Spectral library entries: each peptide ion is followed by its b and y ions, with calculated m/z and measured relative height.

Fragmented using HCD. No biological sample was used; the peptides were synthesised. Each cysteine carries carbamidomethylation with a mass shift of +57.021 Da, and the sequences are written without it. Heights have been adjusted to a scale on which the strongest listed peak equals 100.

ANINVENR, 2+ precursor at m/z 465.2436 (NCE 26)
175.119	3	y1+
186.087	73	b2+
259.140	1	y4++
289.162	15	y2+
299.171	9	b3+
316.162	1	y5++
372.704	7	y6++
413.214	4	b4+
418.204	40	y3+
429.725	2	y7++
512.283	3	b5+
517.273	43	y4+
631.316	100	y5+
744.400	48	y6+
755.368	2	b7+
858.443	2	y7+

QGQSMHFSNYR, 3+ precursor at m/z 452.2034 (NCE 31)
175.119	19	y1+
186.087	14	b2+
338.182	13	y2+
412.196	71	y6++
452.225	19	y3+
477.716	12	y7++
521.232	30	y8++
539.257	65	y4+
585.261	2	y9++
613.772	11	y10++
686.326	100	y5+
823.385	23	y6+
954.425	3	y7+

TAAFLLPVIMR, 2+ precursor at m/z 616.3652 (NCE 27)
173.092	23	b2+
244.129	39	b3+
391.198	16	b4+
504.282	17	b5+
615.365	100	y5+
728.449	74	y6+
841.533	52	y7+
988.601	22	y8+
1059.638	22	y9+

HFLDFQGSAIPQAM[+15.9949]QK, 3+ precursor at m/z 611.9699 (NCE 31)
147.113	10	y1+
275.171	2	y2+
285.135	5	b2+
330.661	4	b5++
359.681	38	y6++
394.690	15	b6++
398.219	3	b3+
416.223	2	y7++
422.207	4	y3+
423.201	9	b7++
466.717	4	b8++
493.244	18	y4+
513.246	20	b4+
621.302	6	y5+
660.314	18	b5+
718.355	100	y6+
788.373	9	b6+
831.439	6	y7+
845.394	7	b7+
902.476	2	y8+
932.426	8	b8+
1003.463	33	b9+
1046.530	3	y10+
1116.547	5	b10+

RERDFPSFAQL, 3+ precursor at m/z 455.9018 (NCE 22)
132.102	20	y1+
260.160	3	y2+
444.720	8	b7++
518.254	54	b8++
540.777	1	y9++
553.773	100	b9++
557.279	3	b4+
617.802	98	b10++

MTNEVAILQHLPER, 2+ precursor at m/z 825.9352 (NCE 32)
175.119	35	y1+
233.095	11	b2+
401.214	55	y3+
476.181	29	b4+
514.298	19	y4+
538.814	7	y9++
646.286	9	b6+
651.357	20	y5+
709.891	7	y12++
759.371	9	b7+
779.416	26	y6+
892.500	63	y7+
1005.584	45	y8+
1076.621	100	y9+
1175.690	36	y10+
1418.775	12	y12+